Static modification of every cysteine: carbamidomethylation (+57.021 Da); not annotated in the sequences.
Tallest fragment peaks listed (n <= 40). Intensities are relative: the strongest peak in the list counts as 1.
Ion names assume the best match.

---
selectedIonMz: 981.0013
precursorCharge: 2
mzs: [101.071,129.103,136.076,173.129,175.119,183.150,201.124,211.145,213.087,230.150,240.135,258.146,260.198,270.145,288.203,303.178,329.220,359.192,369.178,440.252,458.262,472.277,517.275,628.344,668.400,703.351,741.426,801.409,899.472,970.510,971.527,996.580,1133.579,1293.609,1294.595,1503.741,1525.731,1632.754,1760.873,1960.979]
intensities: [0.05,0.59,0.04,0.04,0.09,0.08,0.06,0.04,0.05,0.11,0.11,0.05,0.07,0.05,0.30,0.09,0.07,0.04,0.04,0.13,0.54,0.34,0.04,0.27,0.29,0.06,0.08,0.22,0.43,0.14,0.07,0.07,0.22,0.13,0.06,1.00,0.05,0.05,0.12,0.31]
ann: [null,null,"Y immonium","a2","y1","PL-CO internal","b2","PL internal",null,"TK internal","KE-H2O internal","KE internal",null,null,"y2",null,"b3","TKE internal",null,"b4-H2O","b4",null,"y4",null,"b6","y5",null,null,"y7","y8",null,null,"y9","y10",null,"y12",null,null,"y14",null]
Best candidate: VTKEPLCYAPVWNDLR, 99%
Mods: only the fixed ones; Monoisotopic mass: 1959.9877 Da; Error: +0.2 ppm; Bond coverage: 11 of 15; Protein's organism: Trypanosoma brucei; Neutral mass: 1959.988 Da; Order taken from the database: V1-T2, P5-L6, P10-V11, N13-D14

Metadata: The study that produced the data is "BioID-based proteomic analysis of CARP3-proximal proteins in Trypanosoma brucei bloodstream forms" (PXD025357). The analysed material came from Trypanosoma brucei. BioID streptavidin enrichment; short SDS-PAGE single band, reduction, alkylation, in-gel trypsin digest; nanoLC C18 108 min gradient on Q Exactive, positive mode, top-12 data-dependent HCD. The sample: material: cells; time: bloodstream form. Peptides were generated by digestion with trypsin. Tandem mass spectra were obtained on Q Exactive. Multiply charged fragments may be listed at their singly charged m/z, since the data were charge-deconvoluted.